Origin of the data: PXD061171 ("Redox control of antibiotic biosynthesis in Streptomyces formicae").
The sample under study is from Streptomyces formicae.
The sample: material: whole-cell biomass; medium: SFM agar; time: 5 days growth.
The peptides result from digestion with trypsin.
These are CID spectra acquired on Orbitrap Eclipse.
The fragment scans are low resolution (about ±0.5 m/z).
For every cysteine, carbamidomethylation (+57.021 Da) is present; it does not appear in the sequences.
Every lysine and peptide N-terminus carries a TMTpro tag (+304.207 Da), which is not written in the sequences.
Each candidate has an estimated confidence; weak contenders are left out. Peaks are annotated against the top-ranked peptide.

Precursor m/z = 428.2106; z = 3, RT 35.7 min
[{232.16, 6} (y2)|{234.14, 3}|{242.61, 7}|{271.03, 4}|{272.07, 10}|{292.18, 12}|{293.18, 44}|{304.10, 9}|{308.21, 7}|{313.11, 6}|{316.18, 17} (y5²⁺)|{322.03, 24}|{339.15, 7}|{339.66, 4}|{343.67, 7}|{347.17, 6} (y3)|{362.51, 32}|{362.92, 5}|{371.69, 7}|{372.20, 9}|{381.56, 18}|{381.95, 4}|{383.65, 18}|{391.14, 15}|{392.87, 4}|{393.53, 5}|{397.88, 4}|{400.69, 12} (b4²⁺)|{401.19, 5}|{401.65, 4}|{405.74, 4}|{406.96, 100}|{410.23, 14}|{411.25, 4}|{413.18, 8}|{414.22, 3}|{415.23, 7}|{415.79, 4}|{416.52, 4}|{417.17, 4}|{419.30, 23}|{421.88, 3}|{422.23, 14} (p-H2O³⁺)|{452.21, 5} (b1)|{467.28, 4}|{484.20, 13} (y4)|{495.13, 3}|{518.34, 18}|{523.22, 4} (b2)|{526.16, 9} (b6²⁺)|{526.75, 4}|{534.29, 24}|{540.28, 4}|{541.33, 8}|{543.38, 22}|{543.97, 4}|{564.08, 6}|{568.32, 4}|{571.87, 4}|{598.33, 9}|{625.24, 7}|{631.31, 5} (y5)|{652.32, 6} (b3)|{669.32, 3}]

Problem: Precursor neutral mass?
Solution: 1281.610 Da, i.e. (m/z − 1.00728) × 3.

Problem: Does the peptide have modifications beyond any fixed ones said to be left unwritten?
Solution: Yes. Mods: oxidation on M1.

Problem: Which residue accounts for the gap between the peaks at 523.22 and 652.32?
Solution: The step is 129.10; glutamate (E) has residue mass 129.04 and matches it.

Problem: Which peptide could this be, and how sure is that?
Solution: M(+15.99)AEFHDGR 99%

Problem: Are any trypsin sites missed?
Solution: None were missed.

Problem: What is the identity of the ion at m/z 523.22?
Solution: m/z 523.22 is labelled b2, which refers to the first 2 residues (MA), charge 1+.